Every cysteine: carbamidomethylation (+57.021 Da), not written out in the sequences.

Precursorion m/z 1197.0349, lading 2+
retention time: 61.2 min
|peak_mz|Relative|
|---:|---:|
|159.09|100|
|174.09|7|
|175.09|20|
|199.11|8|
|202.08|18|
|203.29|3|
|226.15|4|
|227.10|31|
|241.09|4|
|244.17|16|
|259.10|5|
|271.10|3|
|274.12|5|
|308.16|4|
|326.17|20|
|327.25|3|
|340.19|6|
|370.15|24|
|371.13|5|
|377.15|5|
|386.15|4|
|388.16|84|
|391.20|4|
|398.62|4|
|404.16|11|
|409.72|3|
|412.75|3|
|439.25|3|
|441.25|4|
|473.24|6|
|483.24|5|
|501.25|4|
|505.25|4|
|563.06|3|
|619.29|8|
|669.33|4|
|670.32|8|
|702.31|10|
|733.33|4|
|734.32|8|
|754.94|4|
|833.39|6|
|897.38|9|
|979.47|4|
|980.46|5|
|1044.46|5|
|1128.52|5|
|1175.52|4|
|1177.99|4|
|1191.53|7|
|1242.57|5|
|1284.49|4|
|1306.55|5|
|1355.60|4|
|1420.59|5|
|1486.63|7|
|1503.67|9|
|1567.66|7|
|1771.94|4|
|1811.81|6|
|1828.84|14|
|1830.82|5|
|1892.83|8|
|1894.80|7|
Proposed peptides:
1) NSWLPEVFNDFFYN[+0.9840]NNM[+15.9949]PK: high
2) NSWLPEVFNDFFYNN[+0.9840]NM[+15.9949]PK: very low
The doubt is over which residue is modified.
Modified residues: deamidation on N14 and oxidation on M17; Precursor error: +3.4 ppm; Cleavages seen: 14 of 18; Stretches of unproven order: N1-S2, P5-V7, P18-K19
Ions assigned (best match):
| m/z | ion |
|---|---|
| 159.09 | imm W |
| 174.09 | a2 |
| 199.11 | internal PE-28 |
| 202.08 | b2 |
| 226.15 | y2-18 |
| 227.10 | internal PE |
| 244.17 | y2 |
| 274.12 | internal SW |
| 308.16 | internal PEV-18 |
| 326.17 | internal PEV |
| 340.19 | internal LPE |
| 370.15 | b3-18 |
| 371.13 | b3-17 |
| 377.15 | internal FND |
| 388.16 | b3 |
| 391.20 | y3 |
| 441.25 | y4-64 |
| 473.24 | internal PEVF |
| 483.24 | b4-18 |
| 501.25 | b4 |
| 505.25 | y4 |
| 619.29 | y5 |
| 670.32 | y6-64 |
| 702.31 | internal PEVFND |
| 734.32 | y6 |
| 833.39 | y7-64 |
| 897.38 | y7 |
| 980.46 | y8-64 |
| 1044.46 | y8 |
| 1191.53 | y9 |
| 1306.55 | y10 |
| 1420.59 | y11 |
| 1503.67 | y12-64 |
| 1567.66 | y12 |
| 1828.84 | y15-64 |
| 1892.83 | y15 |

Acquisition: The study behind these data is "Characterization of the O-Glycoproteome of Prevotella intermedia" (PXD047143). Species sampled: Prevotella intermedia ATCC 25611 = DSM 20706. Sample details: strain: ATCC 25611. Peptides were produced with trypsin as the protease. Measured on Orbitrap Fusion Lumos.